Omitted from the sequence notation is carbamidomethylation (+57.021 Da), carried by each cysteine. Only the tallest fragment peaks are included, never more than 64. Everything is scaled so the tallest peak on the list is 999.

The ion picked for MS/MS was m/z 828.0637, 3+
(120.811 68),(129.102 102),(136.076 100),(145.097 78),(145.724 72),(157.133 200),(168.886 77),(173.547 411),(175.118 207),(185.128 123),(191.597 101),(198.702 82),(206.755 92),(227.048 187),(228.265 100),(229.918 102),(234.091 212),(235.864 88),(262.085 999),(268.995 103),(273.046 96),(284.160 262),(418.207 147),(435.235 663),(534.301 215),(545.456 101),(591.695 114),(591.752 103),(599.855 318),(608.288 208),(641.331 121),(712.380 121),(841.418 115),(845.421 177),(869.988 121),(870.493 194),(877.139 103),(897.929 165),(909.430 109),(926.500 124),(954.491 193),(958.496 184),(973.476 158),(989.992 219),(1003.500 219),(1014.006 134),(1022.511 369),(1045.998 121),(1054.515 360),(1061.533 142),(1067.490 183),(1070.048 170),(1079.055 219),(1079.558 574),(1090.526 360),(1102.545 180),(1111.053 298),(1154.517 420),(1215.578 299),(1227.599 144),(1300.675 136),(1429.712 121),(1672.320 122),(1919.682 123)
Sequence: TCLEALRENQISGTNNM(+15.99)VPYR
Confidence: confident, 99%
Backbone bonds with an ion: 12 of 20; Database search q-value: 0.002; Neutral mass: 2481.169 Da
Peaks accounted for:
ion	m/z
Y immonium	136.076
internal-AL-CO	157.133
y1	175.118
internal-AL	185.128
a2	234.091
b2	262.085
y3-NH3	418.207
y3	435.235
y4	534.301
b10++	608.288
y7-CH4SO	845.421
y15++	897.929
y7	909.430
b8	973.476
y17++	989.992
y9-CH4SO	1003.500
y18-CH4SO++	1022.511
y18-NH3++	1045.998
y18++	1054.515
y9	1067.490
y19-CH4SO++	1079.055
y10-CH4SO	1090.526
y19-NH3++	1102.545
y19++	1111.053
y10	1154.517
b10	1215.578

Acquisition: The peptides result from digestion with trypsin. The mass spectrometer used for acquisition was Orbitrap Fusion.